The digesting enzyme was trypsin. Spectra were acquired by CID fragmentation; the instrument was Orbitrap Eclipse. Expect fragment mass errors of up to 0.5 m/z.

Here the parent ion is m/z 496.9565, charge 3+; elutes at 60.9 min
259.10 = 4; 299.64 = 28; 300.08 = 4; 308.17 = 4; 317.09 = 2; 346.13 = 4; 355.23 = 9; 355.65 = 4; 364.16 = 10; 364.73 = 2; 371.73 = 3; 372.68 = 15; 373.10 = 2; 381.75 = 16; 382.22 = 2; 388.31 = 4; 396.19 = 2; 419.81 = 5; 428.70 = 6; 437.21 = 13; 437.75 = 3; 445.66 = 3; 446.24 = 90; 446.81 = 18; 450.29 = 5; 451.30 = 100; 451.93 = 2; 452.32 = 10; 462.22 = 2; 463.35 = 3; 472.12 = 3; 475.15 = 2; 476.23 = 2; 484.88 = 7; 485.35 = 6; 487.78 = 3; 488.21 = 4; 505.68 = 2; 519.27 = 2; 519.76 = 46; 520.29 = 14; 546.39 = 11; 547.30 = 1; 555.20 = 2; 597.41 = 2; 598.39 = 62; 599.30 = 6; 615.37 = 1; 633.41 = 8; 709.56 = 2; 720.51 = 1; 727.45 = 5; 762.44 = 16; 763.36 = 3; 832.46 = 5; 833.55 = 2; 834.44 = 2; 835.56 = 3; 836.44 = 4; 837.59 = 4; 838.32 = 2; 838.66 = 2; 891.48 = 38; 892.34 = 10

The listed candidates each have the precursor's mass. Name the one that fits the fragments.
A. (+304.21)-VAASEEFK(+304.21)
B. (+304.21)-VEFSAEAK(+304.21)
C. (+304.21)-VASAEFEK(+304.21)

Answer: A
b and y ions matched in the spectrum: 12 for A, 2 for B and 7 for C.

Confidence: confident, 99%
Fragment matches:
451.30,y1
446.24,b6 2+
598.39,y2
519.76,b7 2+
891.48,b6
299.64,y2 2+
381.75,b5 2+
762.44,b5
372.68,b5-H2O 2+
437.21,b6-H2O 2+
546.39,b3
892.34,b6 isotope
364.16,y3 2+
633.41,b4
599.30,y2 isotope
428.70,y4 2+
727.45,y3
763.36,b5 isotope
547.30,b3 isotope